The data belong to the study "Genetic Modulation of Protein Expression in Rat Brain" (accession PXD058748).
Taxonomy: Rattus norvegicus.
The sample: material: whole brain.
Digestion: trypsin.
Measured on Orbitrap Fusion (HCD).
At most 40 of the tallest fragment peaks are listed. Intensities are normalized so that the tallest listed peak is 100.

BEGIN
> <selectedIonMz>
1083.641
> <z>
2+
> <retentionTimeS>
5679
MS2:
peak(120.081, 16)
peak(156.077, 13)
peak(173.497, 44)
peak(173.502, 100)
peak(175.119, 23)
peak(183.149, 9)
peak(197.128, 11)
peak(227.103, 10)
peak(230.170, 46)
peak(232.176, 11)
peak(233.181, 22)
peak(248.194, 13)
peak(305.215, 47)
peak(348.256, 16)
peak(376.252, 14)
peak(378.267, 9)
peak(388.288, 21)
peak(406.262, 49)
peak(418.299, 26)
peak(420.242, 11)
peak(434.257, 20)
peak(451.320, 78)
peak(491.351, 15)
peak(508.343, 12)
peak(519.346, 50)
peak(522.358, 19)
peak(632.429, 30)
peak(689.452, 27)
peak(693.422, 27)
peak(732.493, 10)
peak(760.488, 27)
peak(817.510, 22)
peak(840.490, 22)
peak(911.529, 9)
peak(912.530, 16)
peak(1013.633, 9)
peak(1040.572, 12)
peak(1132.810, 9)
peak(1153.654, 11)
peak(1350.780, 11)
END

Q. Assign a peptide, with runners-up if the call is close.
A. (tmtpro)-TILGAGPVLEAFGNAK(tmtpro), 99%

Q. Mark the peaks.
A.
451.320 y1
522.358 y2
693.422 y4
840.490 y5
911.529 y6
1040.572 y7
1153.654 y8
406.262 b1
519.346 b2
632.429 b3
689.452 b4
760.488 b5
817.510 b6
1013.633 b8
378.267 a1
491.351 a2
732.493 a5
197.128 int PV
120.081 imm F
305.215 whole tag

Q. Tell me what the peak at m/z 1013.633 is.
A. That's b8 at m/z 1013.633, in other words the first 8 residues (TILGAGPV), charge 1+.

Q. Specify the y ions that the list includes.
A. y1, y2, y4, y5, y6, y7 and y8.

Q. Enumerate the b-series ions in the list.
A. b1, b2, b3, b4, b5, b6 and b8.

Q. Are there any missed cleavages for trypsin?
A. No, none.